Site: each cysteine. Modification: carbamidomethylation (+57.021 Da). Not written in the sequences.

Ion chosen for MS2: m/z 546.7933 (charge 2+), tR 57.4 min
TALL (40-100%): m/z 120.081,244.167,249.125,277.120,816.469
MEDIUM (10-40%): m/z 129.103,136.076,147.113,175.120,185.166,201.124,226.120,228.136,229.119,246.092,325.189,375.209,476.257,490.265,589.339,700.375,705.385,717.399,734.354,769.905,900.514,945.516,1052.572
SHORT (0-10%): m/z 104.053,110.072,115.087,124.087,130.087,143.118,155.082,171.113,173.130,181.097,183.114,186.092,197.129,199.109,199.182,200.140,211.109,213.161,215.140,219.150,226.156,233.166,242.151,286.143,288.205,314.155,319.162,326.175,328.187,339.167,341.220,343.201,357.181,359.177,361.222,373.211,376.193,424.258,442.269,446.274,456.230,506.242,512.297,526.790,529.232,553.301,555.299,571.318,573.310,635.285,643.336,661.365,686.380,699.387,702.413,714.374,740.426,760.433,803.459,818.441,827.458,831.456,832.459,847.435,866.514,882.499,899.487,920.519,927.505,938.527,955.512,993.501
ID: FEVQITMPK, probability 99%
Elemental formula: C50H81N11O14S; Precursor error: +3.2 ppm; Intensity explained: 61%; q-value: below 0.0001; Protein: Alpha-2-macroglobulin (LOC113922167, A0A6J2D0A8); Position in protein: 229-237; Precursor neutral mass: 1091.572 Da; Order taken from the database: none
Peaks accounted for: 120.081 (imm(F)), 249.125 (a(2)), 277.120 (b(2)), 244.167 (y(2)), 816.469 (y(7)), 589.339 (y(5)), 129.103 (y(1)-H2O), 717.399 (y(6)), 201.124 (int. EV-CO), 476.257 (y(4)), 228.136 (int. VQ), 700.375 (b(6)-H2O), 375.209 (y(3)), 147.113 (y(1)), 945.516 (y(8)), 229.119 (int. EV), 325.189 (int. QIT-H2O), 226.156 (y(2)-H2O), 104.053 (imm(M)), 442.269 (int. VQIT), 200.140 (int. VQ-CO), 376.193 (b(3)), 130.087 (y(1)-NH3), 343.201 (int. QIT), 699.387 (y(6)-H2O), 215.140 (int. IT), 197.129 (int. IT-H2O), 211.109 (int. EV-H2O), 242.151 (int. QI), 927.505 (y(8)-H2O), 357.181 (int. EVQ), 339.167 (int. EVQ-H2O), 341.220 (int. VQI)
Another precursor seems to contribute: KVPQVSTPTLVEVSR, 3+, precursor 547.32. Ions: 175.120 (y(1)), 361.222 (y(3)), 490.265 (y(4)), 702.413 (y(6)), 900.514 (y(8))

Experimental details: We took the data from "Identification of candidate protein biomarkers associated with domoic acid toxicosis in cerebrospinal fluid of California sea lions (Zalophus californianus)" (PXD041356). The sample was taken from Zalophus californianus. Sample details: material: cerebrospinal fluid; setting: stranded animals in rehabilitation, collected post-mortem. Digested with trypsin. Instrument of acquisition: Orbitrap Fusion Lumos.